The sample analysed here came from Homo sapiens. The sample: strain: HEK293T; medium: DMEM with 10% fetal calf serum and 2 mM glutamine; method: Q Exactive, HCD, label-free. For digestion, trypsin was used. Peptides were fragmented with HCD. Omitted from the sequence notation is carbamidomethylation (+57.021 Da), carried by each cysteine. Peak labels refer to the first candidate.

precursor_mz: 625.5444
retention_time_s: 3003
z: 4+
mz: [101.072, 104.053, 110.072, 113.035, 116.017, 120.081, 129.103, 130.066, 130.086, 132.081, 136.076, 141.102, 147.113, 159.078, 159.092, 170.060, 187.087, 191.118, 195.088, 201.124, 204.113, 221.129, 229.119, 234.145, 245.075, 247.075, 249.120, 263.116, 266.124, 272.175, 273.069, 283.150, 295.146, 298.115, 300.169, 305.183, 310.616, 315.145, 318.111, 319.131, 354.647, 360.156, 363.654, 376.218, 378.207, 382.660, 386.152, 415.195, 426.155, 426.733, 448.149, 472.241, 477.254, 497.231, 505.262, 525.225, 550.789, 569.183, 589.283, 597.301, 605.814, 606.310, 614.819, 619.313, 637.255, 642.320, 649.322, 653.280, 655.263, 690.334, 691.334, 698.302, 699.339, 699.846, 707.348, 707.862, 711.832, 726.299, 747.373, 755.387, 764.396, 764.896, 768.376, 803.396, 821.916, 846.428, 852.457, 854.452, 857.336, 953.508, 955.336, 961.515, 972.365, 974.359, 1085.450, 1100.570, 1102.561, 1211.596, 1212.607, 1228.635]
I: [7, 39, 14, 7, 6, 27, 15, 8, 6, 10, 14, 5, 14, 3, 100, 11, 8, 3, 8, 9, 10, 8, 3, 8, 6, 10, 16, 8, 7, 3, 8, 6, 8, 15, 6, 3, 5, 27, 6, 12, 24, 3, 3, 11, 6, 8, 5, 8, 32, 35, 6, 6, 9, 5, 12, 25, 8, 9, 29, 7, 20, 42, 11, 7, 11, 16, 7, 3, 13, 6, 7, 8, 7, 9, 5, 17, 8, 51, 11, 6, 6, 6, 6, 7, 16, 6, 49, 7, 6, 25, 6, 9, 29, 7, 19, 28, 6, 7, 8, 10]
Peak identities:
101.072: imm(Q)
104.053: imm(M)
110.072: imm(H)
120.081: imm(F)
129.103: y1-H2O
130.086: y1-NH3
147.113: y1
159.078: internal-AS
159.092: imm(W)
195.088: b2
201.124: internal-DL-CO
229.119: internal-DL
234.145: y2
263.116: b5++
266.124: b3
272.175: internal-LW-CO
300.169: internal-LW
305.183: y3
315.145: internal-WQ
376.218: y4
378.207: y7++
415.195: internal-DLW
426.155: b4
426.733: y8++
448.149: internal-NAM(+15.99)D
472.241: y12+++
477.254: y9++
497.231: a5
505.262: y5
525.225: b5
550.789: y10++
605.814: y11-H2O++
606.310: y11-NH3++
614.819: y11++
642.320: y6
699.339: y12-NH3++
699.846: y12-NH3++ isotope
707.862: y12++
755.387: y13-H2O++
764.396: y13++
764.896: y13++ isotope
821.916: y14++
852.457: y8
857.336: b8
953.508: y9
955.336: b9-NH3
972.365: b9
1085.450: b10
1100.570: y10
1211.596: y11-NH3
1212.607: y11-NH3 isotope
1228.635: y11
Rank 1: HGACVNAM(+15.99)DLWQFTPLHEAASK
Reliability: 99%
Mods: oxidation on M8; Chemical formula: C109H163N31O33S2; Measured neutral mass: 2498.148 Da; Order taken from the database: H1-G2, N6-M8